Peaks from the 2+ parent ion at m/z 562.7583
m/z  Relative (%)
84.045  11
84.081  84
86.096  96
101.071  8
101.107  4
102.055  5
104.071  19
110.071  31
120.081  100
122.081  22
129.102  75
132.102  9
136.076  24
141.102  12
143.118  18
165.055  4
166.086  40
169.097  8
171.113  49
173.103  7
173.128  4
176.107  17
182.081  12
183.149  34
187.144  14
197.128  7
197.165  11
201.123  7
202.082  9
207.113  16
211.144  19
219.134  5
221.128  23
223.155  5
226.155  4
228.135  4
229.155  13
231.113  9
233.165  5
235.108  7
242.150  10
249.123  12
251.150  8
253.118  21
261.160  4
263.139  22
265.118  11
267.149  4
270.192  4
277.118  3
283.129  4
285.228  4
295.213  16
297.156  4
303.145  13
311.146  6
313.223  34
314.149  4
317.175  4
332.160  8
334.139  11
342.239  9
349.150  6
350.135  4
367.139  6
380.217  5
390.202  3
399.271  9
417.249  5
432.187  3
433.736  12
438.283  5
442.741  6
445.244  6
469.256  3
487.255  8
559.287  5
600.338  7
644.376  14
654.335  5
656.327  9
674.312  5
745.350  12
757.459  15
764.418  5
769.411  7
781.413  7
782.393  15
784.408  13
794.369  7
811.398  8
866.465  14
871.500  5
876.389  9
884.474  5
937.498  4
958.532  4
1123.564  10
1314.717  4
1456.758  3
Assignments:
y_1: 166.09
y_2: 303.15
y_3: 432.19
y_5: 674.31
y_6: 745.35
y_7: 876.39
b_2: 249.12
b_2-H2O: 231.11
a_2: 221.13
imm(E-H2O): 84.05
imm(L/I): 86.10
imm(E): 102.06
imm(H): 110.07
imm(F): 120.08
Sequences that fit: {"FTMAEIEHF": 0.99}
Modifications: none; Elemental formula: C52H73N11O15S; Theoretical neutral mass: 1123.5008 Da; Explained intensity: 28%; Backbone bonds with an ion: 6 of 8; Protein: Glycine--tRNA ligase (GARS1, P41250); Position in protein: 346-354; Organism: Homo sapiens; Observed mass: 1123.502 Da; Order not fixed by the main ion series: F1-T2, E5-I6

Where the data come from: Species in the dataset: Homo sapiens and Human immunodeficiency virus 1. The sample: strain: CD4.221-C*12:02; material: B lymphoblastoid cells; treatment: HIV-1 NL4-3 PolV472A infection; genotype: virus Pol V472A mutant; time: 3 days post infection; extract: HLA class I peptides (W6/32 immunoprecipitation); fraction: even fraction pool. No digest: the peptides were measured without adding a protease. Instrument of acquisition: Q Exactive HF.